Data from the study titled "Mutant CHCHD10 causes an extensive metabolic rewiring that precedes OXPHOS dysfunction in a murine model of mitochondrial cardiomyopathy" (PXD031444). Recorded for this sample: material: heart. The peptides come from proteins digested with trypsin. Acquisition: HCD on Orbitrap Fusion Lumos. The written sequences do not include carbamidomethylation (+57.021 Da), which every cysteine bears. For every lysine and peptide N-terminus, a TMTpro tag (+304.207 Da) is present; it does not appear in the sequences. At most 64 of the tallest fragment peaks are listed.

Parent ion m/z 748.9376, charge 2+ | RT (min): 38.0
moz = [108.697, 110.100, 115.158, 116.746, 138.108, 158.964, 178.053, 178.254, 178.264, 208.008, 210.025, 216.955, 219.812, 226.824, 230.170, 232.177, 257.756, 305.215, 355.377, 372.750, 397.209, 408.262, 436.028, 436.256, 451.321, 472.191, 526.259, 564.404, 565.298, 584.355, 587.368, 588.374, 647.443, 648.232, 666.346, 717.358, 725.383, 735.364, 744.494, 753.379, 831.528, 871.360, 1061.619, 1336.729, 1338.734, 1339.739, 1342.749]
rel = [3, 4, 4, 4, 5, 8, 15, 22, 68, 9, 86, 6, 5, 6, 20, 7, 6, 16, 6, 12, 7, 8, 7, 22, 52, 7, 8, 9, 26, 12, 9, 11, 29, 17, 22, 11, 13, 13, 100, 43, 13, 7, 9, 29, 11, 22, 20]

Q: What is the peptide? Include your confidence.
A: {"METSPPVK": "99%"}

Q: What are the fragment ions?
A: {"y1": 451.321, "y3": 647.443, "y4": 744.494, "y4²⁺": 372.750, "y5": 831.528, "y7": 1061.619, "b1": 436.256, "b2": 565.298, "b3": 666.346, "b4": 753.379, "b4-H2O": 735.364, "a1": 408.262, "a4": 725.383, "tag ion": 305.215}